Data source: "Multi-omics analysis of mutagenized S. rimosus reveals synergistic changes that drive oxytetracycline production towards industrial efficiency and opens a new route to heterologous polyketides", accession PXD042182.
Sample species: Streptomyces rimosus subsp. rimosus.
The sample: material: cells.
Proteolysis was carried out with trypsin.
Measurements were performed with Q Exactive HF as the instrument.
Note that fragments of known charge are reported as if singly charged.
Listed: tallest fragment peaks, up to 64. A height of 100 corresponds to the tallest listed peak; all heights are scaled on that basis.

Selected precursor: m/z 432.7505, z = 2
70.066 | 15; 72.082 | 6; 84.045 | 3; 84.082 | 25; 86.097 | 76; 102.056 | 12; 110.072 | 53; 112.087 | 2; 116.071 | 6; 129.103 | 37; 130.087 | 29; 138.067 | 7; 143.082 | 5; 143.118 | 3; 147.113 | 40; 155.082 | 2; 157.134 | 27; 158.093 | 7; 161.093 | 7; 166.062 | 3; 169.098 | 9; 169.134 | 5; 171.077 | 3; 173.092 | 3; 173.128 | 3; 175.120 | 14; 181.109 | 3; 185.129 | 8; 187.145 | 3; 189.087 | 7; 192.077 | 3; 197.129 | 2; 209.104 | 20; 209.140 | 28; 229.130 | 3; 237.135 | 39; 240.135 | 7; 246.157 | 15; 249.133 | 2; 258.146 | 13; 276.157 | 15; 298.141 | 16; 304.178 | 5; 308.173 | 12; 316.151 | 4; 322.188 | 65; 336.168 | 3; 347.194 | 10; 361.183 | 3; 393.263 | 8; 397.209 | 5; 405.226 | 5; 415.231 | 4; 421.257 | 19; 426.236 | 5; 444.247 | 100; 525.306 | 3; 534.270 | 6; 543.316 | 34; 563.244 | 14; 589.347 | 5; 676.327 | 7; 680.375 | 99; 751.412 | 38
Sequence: LAHVPAEK
Conf.: secure, 99%
Mods: none; Formula: C39H65N11O11; Intensity explained: 86%; Backbone bonds with an ion: 7 of 7
Interpreted peaks: 444.247 (y4) | 680.375 (y6) | 86.097 (immonium L/I) | 322.188 (b3) | 110.072 (immonium H) | 147.113 (y1) | 237.135 (internal HV) | 751.412 (y7) | 129.103 (y1-18) | 543.316 (y5) | 130.087 (y1-17) | 209.140 (internal HV-28) | 157.134 (a2) | 84.082 (immonium K-17) | 209.104 (internal AH) | 421.257 (b4) | 298.141 (internal PAE) | 276.157 (y2) | 70.066 (immonium P) | 258.146 (y2-18) | 308.173 (internal AHV) | 102.056 (immonium E) | 347.194 (y3) | 169.098 (internal PA) | 185.129 (b2) | 393.263 (a4) | 72.082 (immonium V) | 304.178 (b3-18) | 405.226 (internal AHVP) | 589.347 (b6) | 426.236 (y4-18) | 397.209 (internal VPAE) | 169.134 (internal VP-28) | 181.109 (internal AH-28) | 525.306 (y5-18) | 84.045 (immonium E-18) | 197.129 (internal VP)